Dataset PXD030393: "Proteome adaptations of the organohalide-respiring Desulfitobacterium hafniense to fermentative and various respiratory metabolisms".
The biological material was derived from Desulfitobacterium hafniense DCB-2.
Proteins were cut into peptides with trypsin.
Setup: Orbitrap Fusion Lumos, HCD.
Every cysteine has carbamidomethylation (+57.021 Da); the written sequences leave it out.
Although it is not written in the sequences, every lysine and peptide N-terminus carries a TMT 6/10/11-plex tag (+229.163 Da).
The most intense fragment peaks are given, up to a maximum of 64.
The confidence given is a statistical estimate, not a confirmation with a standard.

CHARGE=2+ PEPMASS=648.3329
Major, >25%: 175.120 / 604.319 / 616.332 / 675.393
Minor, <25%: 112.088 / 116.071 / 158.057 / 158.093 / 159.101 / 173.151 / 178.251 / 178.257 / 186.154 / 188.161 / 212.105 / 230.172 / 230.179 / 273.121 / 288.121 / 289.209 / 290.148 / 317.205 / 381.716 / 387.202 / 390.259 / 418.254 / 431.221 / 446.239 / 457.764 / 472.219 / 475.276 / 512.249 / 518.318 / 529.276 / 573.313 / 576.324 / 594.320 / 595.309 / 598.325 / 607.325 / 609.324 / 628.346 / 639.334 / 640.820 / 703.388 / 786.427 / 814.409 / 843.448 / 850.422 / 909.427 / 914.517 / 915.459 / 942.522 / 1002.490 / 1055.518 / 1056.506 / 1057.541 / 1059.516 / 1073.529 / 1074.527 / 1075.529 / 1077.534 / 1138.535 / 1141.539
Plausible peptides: {"STGEVM[Oxidation]GVDR": "secure, 99%"}
Modifications: oxidation on M6; Intensity explained: 65%; Backbone bonds with an ion: 8 of 9; Protein match: Carbamoyl phosphate synthase large chain (carB, B8FT10); Species: Desulfitobacterium hafniense; Observed mass: 1294.651 Da
Annotation: 616.33 parent-CH4SO^2+, 175.12 y1, 604.32 b4, 675.39 a5, 230.17 cleaved tag, 703.39 b5, 843.45 b7-CH4SO, 1057.54 b9-CH4SO, 317.21 b1, 915.46 y9-CH4SO, 628.35 y6-CH4SO, 446.24 y4, 576.32 a4, 273.12 y2-NH3, 158.09 y1-NH3, 786.43 b6-CH4SO, 814.41 y8-CH4SO, 289.21 a1, 475.28 b3, 418.25 b2, 529.28 y5-CH4SO, 112.09 Imm-R-NH3, 290.15 y2, 390.26 a2, 288.12 internal TGE, 942.52 b8-CH4SO, 850.42 b6